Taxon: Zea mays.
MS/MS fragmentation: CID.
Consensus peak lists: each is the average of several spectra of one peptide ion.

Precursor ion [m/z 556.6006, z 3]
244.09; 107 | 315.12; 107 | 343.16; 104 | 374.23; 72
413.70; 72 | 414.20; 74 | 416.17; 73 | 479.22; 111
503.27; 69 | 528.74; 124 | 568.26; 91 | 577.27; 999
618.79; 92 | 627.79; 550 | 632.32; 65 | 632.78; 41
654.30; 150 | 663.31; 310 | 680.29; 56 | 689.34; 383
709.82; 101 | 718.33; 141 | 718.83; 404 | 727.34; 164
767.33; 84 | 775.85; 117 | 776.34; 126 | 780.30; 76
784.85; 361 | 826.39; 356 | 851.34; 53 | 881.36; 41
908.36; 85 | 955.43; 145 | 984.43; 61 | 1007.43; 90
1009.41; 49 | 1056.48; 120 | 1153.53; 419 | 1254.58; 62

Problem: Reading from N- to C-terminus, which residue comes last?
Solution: Lysine (K)

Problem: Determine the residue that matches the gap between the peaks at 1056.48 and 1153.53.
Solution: Subtraction gives 97.05, which matches the residue mass of proline (P) (97.05).

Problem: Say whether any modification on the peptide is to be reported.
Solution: The answer is no.

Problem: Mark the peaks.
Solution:
ion	m/z
y4	374.23
y5 +E	503.27
y6 +E	632.32
y7 +G	689.34
y8 +H	826.39
y8^2+	413.70
y9 +E	955.43
y10 +T	1056.48
y10^2+	528.74
y11 +P	1153.53
y11^2+	577.27
y12 +T	1254.58
y12^2+	627.79
y13^2+ +A	663.31
y14^2+ +Q	727.34
y15^2+ +D	784.85
b3 +VDQ	343.16
b4 +A	414.20
y11-18^2+	568.26
y12-18^2+	618.79
y13-18^2+	654.30
y14-18^2+	718.33
y14-17^2+	718.83
y15-18^2+	775.85
y15-17^2+	776.34
internal-DQ	244.09
internal-DQA	315.12
internal-DQAT	416.17

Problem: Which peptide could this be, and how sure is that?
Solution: VDQATPTEHGEEAGVK [99%]

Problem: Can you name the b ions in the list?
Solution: b3 and b4.

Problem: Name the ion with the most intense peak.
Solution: Peak at m/z 577.27, assigned y11^2+: the last 11 residues (PTEHGEEAGVK), charge 2+.

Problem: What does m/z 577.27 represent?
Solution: The ion y11^2+ accounts for m/z 577.27: the last 11 residues (PTEHGEEAGVK), charge 2+.

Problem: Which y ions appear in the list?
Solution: y4, y5, y6, y7, y8, y9, y10, y11, y12, y13, y14 and y15.